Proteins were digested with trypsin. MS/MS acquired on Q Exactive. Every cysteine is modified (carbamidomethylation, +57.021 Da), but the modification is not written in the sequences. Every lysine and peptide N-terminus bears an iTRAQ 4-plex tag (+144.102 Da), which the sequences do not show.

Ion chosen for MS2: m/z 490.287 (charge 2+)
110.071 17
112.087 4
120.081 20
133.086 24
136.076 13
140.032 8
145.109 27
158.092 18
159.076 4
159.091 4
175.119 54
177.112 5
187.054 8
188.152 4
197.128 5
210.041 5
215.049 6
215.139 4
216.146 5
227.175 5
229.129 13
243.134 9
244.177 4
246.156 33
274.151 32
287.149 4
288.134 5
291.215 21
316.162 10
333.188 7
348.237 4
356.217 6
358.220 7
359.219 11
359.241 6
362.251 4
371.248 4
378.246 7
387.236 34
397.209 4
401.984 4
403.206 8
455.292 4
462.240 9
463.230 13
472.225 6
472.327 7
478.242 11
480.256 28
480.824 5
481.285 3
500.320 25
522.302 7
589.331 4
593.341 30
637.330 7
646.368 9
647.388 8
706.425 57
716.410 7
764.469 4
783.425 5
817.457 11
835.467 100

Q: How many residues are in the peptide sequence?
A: The peptide has 7 residues.

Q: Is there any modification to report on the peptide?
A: No, there is none to report.

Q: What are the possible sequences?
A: ELIFSAR (99%)

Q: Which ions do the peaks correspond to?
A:
R-NH3 immonium: 112.09
F immonium: 120.08
cleaved tag: 145.11
y1-NH3: 158.09
int. SA: 159.08
y1: 175.12
int. LI: 227.18
y2-NH3: 229.13
y2: 246.16
b1: 274.15
y3-NH3: 316.16
y3: 333.19
a2: 359.24
b2: 387.24
y4-NH3: 463.23
a3: 472.33
y4: 480.26
prec-H2O(2+): 481.29
b3: 500.32
y5: 593.34
b4: 647.39
y6: 706.43
b5-H2O: 716.41